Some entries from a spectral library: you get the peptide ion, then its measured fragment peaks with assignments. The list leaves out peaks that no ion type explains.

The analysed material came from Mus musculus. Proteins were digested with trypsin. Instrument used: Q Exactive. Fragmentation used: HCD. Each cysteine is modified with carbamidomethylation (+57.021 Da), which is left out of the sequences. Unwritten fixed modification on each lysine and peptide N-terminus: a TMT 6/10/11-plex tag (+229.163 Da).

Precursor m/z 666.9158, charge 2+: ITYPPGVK
136.075, int 75 "Imm-Y"; 230.170, int 1000 "cleaved tag"; 315.213, int 40 "y4^2+"; 315.259, int 255 "a1"; 343.254, int 306 "b1"; 351.202, int 48 "internal PPGV"; 363.739, int 83 "y5^2+"; 376.275, int 453 "y1";
426.291, int 67 "b2-18"; 444.301, int 406 "b2"; 475.344, int 54 "y2"; 532.365, int 143 "y3"; 579.369, int 174 "a3"; 589.354, int 84 "b3-18"; 607.364, int 272 "b3"; 629.417, int 386 "y4";
726.470, int 808 "y5"; 889.533, int 65 "y6"; 990.585, int 63 "y7"
Chance of being right: 99%

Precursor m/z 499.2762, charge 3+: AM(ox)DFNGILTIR
120.081, int 1000 "Imm-F"; 158.092, int 54 "y1-17"; 172.071, int 63 "internal NG"; 175.119, int 303 "y1"; 187.144, int 114 "internal LT-28"; 215.139, int 111 "internal LT"; 230.170, int 491 "cleaved tag"; 271.176, int 69 "y2-17";
288.203, int 72 "y2"; 301.207, int 132 "b1"; 389.250, int 188 "y3"; 448.243, int 91 "b2"; 502.334, int 384 "y4"; 563.269, int 366 "b3"; 615.419, int 54 "y5"; 672.440, int 143 "y6";
786.483, int 54 "y7"; 817.405, int 72 "b6-64"; 881.399, int 58 "b6"
Chance of being right: 99%

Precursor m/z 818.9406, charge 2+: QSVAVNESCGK
230.170, int 1000 "cleaved tag"; 330.233, int 223 "a1"; 358.228, int 476 "b1"; 376.275, int 151 "y1"; 433.296, int 192 "y2"; 445.260, int 526 "b2"; 544.329, int 387 "b3"; 593.327, int 188 "y3";
615.364, int 384 "b4"; 680.357, int 260 "y4"; 714.433, int 243 "b5"; 923.444, int 284 "y6"; 957.517, int 154 "b7"; 1022.515, int 188 "y7"; 1093.548, int 277 "y8"; 1279.644, int 205 "y10"
Chance of being right: 99%

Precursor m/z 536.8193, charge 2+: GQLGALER
102.055, int 81 "Imm-E"; 112.087, int 101 "Imm-R-17"; 158.092, int 178 "y1-17"; 175.119, int 1000 "y1"; 230.170, int 304 "cleaved tag"; 242.149, int 60 "internal QL"; 243.134, int 67 "internal LE"; 287.134, int 100 "y2-17";
287.191, int 113 "b1"; 304.161, int 49 "y2"; 387.255, int 86 "a2"; 400.218, int 41 "y3-17"; 415.250, int 260 "b2"; 500.339, int 78 "a3"; 528.336, int 95 "b3"; 545.304, int 88 "y5";
585.355, int 394 "b4"; 628.397, int 217 "a5"; 656.392, int 676 "b5"; 658.387, int 79 "y6"; 741.481, int 66 "a6"; 769.476, int 223 "b6"; 786.446, int 45 "y7"; 870.524, int 47 "a7";
898.524, int 122 "b7"
Chance of being right: 99%

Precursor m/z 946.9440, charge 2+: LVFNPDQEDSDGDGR
112.087, int 43 "Imm-R-17"; 158.092, int 94 "y1-17"; 175.119, int 98 "y1"; 213.087, int 25 "internal PD"; 215.113, int 72 "y2-17"; 230.170, int 621 "cleaved tag"; 232.140, int 1000 "y2"; 315.259, int 267 "a1";
330.140, int 27 "y3-17"; 341.145, int 40 "internal PDQ"; 343.253, int 590 "b1"; 387.161, int 26 "y4-17"; 404.188, int 456 "y4"; 414.327, int 94 "a2"; 442.322, int 385 "b2"; 561.395, int 45 "a3";
585.213, int 27 "internal PDQED"; 589.390, int 171 "b3"; 606.246, int 251 "y6"; 675.437, int 54 "a4"; 703.432, int 210 "b4"; 721.273, int 40 "y7"; 915.511, int 78 "b6"; 961.355, int 53 "y9-17";
978.373, int 97 "y9"; 1190.453, int 71 "y11"; 1191.456, int 99 "y11 M+1"
Chance of being right: 99%